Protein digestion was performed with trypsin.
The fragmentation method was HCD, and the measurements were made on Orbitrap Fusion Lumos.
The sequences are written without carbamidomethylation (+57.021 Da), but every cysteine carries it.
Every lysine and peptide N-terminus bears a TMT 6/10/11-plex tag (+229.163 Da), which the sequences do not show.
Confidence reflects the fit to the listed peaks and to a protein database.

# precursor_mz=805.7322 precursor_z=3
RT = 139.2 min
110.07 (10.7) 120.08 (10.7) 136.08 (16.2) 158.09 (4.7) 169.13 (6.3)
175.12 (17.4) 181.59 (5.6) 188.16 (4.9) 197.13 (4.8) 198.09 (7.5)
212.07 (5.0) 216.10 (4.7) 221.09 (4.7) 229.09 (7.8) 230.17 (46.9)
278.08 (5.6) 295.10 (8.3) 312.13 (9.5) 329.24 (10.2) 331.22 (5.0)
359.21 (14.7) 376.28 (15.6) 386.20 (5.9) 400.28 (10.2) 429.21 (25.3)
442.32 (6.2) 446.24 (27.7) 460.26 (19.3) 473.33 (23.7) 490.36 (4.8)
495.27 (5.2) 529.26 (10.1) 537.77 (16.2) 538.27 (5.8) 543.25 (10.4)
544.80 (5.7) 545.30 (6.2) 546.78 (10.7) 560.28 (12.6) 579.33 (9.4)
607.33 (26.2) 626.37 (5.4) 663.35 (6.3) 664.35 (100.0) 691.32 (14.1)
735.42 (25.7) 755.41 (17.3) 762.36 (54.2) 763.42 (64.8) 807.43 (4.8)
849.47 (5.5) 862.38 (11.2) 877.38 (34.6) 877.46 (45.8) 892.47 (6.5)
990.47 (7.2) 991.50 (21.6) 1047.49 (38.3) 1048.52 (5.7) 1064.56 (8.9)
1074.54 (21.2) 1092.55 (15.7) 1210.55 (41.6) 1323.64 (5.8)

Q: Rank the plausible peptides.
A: ETFGVNNTIYGIDAMNPSSR
Probability correct: 99%

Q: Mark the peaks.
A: 120.08 -> imm(F), 136.08 -> imm(Y), 158.09 -> y(1)-17, 175.12 -> y(1), 198.09 -> int(NT-18), 216.10 -> int(NT), 221.09 -> int(YG), 229.09 -> int(NN), 230.17 -> tag ion, 331.22 -> a(1), 359.21 -> b(1), 429.21 -> y(4)-17, 446.24 -> y(4), 460.26 -> b(2), 543.25 -> y(5)-17, 560.28 -> y(5), 579.33 -> a(3), 607.33 -> b(3), 664.35 -> b(4), 691.32 -> y(6), 735.42 -> a(5), 762.36 -> y(7), 763.42 -> b(5), 849.47 -> a(6), 877.38 -> y(8), 877.46 -> b(6), 990.47 -> y(9), 991.50 -> b(7), 1047.49 -> y(10), 1064.56 -> a(8), 1074.54 -> b(8)-18, 1092.55 -> b(8), 1210.55 -> y(11), 1323.64 -> y(12)

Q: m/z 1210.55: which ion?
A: That's y(11) at m/z 1210.55, in other words the last 11 residues (YGIDAMNPSSR), charge 1+.

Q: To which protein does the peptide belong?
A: Eukaryotic translation initiation factor 3 subunit J (EIF3J, A0A4X1VCB2), residues 137 to 156.